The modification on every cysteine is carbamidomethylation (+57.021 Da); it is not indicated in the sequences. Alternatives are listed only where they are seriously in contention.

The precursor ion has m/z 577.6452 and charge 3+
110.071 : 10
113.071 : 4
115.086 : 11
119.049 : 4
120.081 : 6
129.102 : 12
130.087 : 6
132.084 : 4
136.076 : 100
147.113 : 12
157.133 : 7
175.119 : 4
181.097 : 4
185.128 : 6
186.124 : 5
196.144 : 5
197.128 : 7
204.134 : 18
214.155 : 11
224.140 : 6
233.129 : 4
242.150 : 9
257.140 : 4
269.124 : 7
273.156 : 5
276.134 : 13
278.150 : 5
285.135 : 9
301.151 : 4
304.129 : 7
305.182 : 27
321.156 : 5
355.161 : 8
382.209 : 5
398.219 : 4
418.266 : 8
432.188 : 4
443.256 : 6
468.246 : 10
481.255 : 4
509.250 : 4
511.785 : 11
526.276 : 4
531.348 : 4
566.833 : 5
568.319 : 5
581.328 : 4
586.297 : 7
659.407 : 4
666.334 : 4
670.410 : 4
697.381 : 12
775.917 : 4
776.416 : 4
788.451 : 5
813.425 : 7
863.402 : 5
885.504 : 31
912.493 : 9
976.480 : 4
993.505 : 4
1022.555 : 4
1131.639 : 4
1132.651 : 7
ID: YR[Deamidated]QLFHPEQLITGK
Match confidence: possible
Alternatives: YRQ[Deamidated]LFHPEQLITGK - possible
Same sequence; the site is what is uncertain.
Labelled peaks (top candidate):
- 136.076: Imm-Y
- 885.504: y8
- 305.182: y3
- 204.134: y2
- 697.381: y12-NH3(2+)
- 129.102: y1-H2O
- 147.113: y1
- 214.155: int QL-CO
- 511.785: y9(2+)
- 110.071: Imm-H
- 468.246: int PEQL
- 285.135: int FH
- 242.150: int QL
- 355.161: int PEQ
- 418.266: y4
- 304.129: b2-NH3
- 130.087: y1-NH3
- 120.081: Imm-F
- 443.256: y8(2+)
- 186.124: y2-H2O
- 321.156: b2
- 788.451: y7
- 432.188: b3-NH3
- 398.219: int LFH
- 776.416: y13-NH3(2+) 13C
- 526.276: int QLFH
- 775.917: y13-NH3(2+)
- 1022.555: y9
- 257.140: int FH-CO
- 659.407: y6
- 581.328: int PEQLI
- 531.348: y5

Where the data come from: This sample is of Homo sapiens origin. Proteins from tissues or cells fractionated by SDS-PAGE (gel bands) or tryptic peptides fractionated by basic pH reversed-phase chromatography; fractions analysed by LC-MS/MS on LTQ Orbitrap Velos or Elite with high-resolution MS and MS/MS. Sample conditions: clinical group: histologically normal; time: adult; material: retina; extract: basic reversed-phase peptide fractionation; method: basic reversed-phase fractionation, LTQ Orbitrap Elite; fraction: 23. Note that fragmentation was by HCD.